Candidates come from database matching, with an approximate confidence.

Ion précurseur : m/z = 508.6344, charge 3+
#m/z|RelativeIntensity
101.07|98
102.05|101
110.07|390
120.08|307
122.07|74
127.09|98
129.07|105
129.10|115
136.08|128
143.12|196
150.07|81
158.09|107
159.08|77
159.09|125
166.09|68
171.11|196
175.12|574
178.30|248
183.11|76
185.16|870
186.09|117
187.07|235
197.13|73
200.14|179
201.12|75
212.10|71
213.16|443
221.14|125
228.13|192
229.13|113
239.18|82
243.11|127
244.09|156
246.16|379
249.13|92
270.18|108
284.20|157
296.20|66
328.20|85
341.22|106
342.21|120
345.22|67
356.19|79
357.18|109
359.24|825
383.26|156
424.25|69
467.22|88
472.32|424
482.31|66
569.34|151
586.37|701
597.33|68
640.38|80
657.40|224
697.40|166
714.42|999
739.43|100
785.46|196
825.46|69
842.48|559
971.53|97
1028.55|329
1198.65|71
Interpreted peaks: int. GA-CO = 101.07, immonium E = 102.05, int. GA = 129.07, int. IG-CO = 143.12, y1-NH3 = 158.09, int. GE-CO = 159.08, int. IG = 171.11, y1 = 175.12, a2 = 185.16, int. AN = 186.09, int. GE = 187.07, int. NI-CO = 200.14, b2 = 213.16, int. NI = 228.13, y2-NH3 = 229.13, int. GAN = 243.11, int. GEG = 244.09, y2 = 246.16, int. VIG = 270.18, int. IGL = 284.20, int. NIL = 341.22, y3-NH3 = 342.21, int. GANI = 356.19, int. GLGE = 357.18, y3 = 359.24, b4 = 383.26, y4 = 472.32, y5-NH3 = 569.34, y5 = 586.37, y6-NH3 = 640.38, y6 = 657.40, y7-NH3 = 697.40, y7 = 714.42, b8 = 739.43, y8 = 785.46, y9-NH3 = 825.46, y9 = 842.48, y10 = 971.53, y11 = 1028.55, y13 = 1198.65
Rank 1: LVIGLGEGAGANILAR, probability 0.99
PTMs: none | Calculated mass: 1522.8831 Da | Error: -1.2 ppm | Share of listed intensity explained: 79% | Bond coverage: 14 of 15 | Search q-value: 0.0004 | Protein match: N-myc downstream regulated (O3P69_004730, A0AAW0UAY8) | Position in protein: 104-119

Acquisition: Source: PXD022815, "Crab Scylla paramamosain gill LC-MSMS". The analysed material came from Scylla paramamosain. Protein digestion was performed with trypsin. Mass spectrometer: Orbitrap Fusion Lumos. Fragmentation method: HCD.